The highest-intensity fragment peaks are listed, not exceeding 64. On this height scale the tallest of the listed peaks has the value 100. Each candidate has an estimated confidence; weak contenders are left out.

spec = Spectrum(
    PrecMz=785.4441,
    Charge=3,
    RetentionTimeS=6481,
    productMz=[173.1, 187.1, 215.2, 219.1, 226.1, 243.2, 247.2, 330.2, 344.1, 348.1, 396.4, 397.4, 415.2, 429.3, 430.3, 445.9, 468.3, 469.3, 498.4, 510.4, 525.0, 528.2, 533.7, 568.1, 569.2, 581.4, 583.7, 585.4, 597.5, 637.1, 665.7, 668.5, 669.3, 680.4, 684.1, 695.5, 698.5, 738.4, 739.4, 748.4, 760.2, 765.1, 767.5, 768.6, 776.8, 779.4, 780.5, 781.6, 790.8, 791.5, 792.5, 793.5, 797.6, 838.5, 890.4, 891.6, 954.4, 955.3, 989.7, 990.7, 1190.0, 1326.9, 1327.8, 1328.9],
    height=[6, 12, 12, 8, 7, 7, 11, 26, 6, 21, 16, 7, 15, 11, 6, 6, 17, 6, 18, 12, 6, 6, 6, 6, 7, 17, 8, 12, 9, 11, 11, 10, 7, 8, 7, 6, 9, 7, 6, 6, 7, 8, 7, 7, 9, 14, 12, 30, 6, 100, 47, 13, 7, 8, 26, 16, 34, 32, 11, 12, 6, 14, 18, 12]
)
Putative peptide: TIEALGIVPTAVEAVVPGYLWR, probability 99%
Formula: C111H176N26O30
Mass error: +2.5 ppm
Cleavages seen: 12 of 21
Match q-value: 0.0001
Stretches of unproven order: T1-I2, E3-A4, P9-T10, E13-A14, P17-R22
Peak assignments: 791.5 is y6, 396.4 is y6^2, 890.4 is y7, 445.9 is y7^2, 989.7 is y8, 215.2 is b2, 415.2 is b4, 528.2 is b5, 585.4 is b6, 698.5 is b7, 797.6 is b8, 498.4 is b10^2, 533.7 is b11^2, 583.7 is b12^2, 510.4 is b5-H2O, 525.0 is b11-H2O^2, 187.1 is a2, 680.4 is y12^2 or b7-H2O, 792.5 is y6 iso1, 891.6 is y7 iso1

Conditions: The sample material stems from Methylorubrum extorquens PA1. Conditions of this sample: strain: PA1; material: bacterial cells; setting: in planta (Arabidopsis thaliana phyllosphere). Digested with trypsin. The spectra come from Orbitrap Fusion, and fragmentation was by HCD. MS2 resolution: low (0.5 m/z tolerance).